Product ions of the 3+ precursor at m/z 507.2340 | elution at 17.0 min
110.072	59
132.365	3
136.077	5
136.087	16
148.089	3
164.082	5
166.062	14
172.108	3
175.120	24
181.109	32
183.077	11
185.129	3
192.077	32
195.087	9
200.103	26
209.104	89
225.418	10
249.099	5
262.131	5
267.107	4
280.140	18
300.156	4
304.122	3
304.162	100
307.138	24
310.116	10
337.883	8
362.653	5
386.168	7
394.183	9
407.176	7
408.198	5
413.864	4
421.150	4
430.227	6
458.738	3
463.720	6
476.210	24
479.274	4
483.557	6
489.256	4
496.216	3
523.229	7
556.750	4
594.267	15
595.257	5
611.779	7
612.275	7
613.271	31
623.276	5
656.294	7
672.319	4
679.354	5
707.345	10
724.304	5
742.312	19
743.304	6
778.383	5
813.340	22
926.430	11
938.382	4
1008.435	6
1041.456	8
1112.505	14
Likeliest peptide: AHAQADLAEHGDER
Reliability: 99%
Not ruled out: none close
Mods: none; Calculated monoisotopic mass: 1518.6811 Da; Mass error: -0.6 ppm; Intensity explained: 78%; Backbone bonds with an ion: 12 of 13; Source protein: Cobaltochelatase subunit CobN (cobN, A0ABY6I545); Observed mass: 1518.680 Da
Peak identities: 110.072 -> imm H; 172.108 -> AQ-CO internal; 175.120 -> y1; 181.109 -> a2; 185.129 -> LA internal; 195.087 -> HG internal; 200.103 -> AQ internal; 209.104 -> b2; 249.099 -> EH-H2O internal; 262.131 -> b3-H2O; 267.107 -> EH internal; 280.140 -> b3; 300.156 -> ADL internal; 304.162 -> y2; 307.138 -> y5++; 310.116 -> HGD internal; 362.653 -> y6-H2O++; 386.168 -> AQAD internal; 407.176 -> y7++; 408.198 -> b4; 463.720 -> y8++; 476.210 -> y4; 483.557 -> y13+++; 556.750 -> y10++; 594.267 -> b6; 595.257 -> y5-H2O; 611.779 -> y11-H2O++; 612.275 -> y11-NH3++; 613.271 -> y5; 656.294 -> y12++; 679.354 -> a7; 707.345 -> b7; 724.304 -> y6-H2O; 742.312 -> y6; 778.383 -> b8; 813.340 -> y7; 926.430 -> y8; 1041.456 -> y9; 1112.505 -> y10

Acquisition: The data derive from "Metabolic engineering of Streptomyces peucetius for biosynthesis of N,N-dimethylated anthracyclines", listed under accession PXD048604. The analysed material came from Streptomyces peucetius subsp. caesius. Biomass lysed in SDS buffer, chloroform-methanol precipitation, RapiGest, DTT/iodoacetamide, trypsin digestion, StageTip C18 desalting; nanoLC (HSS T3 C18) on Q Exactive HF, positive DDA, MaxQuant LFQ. Cleaved with trypsin. Instrument = Q Exactive HF; fragmentation = HCD.